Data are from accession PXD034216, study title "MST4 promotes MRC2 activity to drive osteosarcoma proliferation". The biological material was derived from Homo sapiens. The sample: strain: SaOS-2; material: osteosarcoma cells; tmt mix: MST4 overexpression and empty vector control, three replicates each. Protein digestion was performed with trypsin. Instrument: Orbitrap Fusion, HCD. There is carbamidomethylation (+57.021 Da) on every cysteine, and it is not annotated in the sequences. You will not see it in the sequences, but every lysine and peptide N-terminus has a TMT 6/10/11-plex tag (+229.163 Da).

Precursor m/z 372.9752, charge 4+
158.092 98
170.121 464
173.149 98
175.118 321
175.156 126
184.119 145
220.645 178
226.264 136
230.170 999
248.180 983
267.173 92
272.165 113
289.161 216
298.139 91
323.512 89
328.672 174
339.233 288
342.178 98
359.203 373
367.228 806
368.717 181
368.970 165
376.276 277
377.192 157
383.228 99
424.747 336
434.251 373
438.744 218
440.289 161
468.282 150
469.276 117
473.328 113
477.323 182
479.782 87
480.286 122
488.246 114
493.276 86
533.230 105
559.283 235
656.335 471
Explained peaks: y1 +K (376.276), y2 +P (473.328), y4 3+ +LR (248.180), y5 2+ +H (440.289), b1 +H (367.228), b1 2+ (184.119), a1 (339.233), prec-NH3 4+ (368.717), whole tag (230.170), prec-NH3 4+ isotope (368.970)
Ranked matches:
- HQDHLRPK (confidence 0.95)
Modified residues: only the fixed ones
Monoisotopic mass: 1487.8727 Da
Matched intensity: 43%
Backbone bonds with an ion: 5 of 7
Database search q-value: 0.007
Order not shown by the fragments: Q2-D3, L5-R6